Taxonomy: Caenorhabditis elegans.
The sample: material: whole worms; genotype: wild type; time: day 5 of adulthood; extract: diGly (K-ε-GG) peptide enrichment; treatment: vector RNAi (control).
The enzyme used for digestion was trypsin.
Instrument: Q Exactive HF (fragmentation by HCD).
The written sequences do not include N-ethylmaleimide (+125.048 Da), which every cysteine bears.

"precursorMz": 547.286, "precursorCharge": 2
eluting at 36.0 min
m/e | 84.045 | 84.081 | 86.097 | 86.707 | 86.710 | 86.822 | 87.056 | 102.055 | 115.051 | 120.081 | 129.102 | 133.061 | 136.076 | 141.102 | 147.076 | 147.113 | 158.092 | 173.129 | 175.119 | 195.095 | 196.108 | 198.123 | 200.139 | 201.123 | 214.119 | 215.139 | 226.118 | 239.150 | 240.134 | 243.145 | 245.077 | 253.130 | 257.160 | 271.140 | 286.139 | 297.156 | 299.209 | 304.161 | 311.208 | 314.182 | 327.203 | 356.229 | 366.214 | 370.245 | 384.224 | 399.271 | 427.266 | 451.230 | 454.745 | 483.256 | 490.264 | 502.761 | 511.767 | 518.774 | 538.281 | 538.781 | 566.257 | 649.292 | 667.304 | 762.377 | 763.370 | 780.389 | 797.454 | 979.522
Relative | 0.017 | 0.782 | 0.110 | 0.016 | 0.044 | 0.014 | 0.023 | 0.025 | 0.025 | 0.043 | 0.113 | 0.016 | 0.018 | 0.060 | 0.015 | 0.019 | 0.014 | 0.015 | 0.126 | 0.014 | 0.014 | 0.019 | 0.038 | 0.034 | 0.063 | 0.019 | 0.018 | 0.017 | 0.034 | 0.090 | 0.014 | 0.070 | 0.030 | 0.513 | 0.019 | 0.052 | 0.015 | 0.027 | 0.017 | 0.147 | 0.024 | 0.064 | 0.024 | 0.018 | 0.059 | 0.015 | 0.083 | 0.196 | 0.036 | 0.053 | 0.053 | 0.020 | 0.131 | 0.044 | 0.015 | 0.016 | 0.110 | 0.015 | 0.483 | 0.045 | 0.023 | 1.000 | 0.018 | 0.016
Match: AK(+114.04)LTDFER
Posterior probability: 0.99
Modifications: a diglycine remnant of ubiquitin on K2
Chemical formula: C47H76N14O16
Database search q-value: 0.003
Organism: Caenorhabditis elegans
Explained peaks: y1 (175.12), y2 (304.16), y3 (451.23), y4 (566.26), y5 (667.30), y6 (780.39), y7++ (511.77), b2 (314.18), b3 (427.27), y1-NH3 (158.09), y5-H2O (649.29), y6-H2O (762.38), y7-H2O++ (502.76), b2-NH3 (297.16), a3 (399.27), precursor-H2O++ (538.28), internal LT (215.14), internal K(+114.04)L (356.23), E-H2O immonium (84.05), L/I immonium (86.10), E immonium (102.06), F immonium (120.08), precursor-H2O++ isotope (538.78)